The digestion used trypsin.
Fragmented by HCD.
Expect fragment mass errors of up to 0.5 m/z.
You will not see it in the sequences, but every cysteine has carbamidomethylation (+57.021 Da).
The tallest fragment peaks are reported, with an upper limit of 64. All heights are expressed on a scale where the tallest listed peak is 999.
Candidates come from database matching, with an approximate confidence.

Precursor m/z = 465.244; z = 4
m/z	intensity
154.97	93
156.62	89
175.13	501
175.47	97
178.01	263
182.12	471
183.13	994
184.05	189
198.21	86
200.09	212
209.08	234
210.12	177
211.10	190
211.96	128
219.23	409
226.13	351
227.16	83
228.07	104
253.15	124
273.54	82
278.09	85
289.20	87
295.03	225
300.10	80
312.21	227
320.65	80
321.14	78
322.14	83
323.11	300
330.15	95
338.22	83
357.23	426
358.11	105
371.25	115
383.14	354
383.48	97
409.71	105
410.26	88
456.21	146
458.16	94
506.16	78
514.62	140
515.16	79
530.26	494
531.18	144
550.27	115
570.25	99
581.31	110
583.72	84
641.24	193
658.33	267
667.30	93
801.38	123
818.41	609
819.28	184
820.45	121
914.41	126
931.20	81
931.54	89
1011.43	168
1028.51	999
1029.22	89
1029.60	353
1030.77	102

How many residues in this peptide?
It contains 15 residues.

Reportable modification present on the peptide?
Negative.

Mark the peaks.
y_8 (1028.51) | y_6 (818.41) | y_1 (175.13) | y_4 (530.26) | b_3-H2O (357.23) | y_3 (383.14) | y_5 (658.33) | y_2 (312.21) | a_2 (200.09) | b_2-NH3 (211.10) | y_6 13C (819.28) | y_8-NH3 (1011.43) | y_4 13C (531.18) | y_8(2+) (514.62) | y_7-NH3 (914.41) | y_6-NH3 (801.38) | y_6(2+) (409.71) | b_3-H2O 13C (358.11) | b_2 (228.07) | y_7 (931.54) | y_2(2+) (156.62) | y_5-H2O(2+) (320.65)

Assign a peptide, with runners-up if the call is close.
{"QVFVNNKPICQFAHR": 0.99}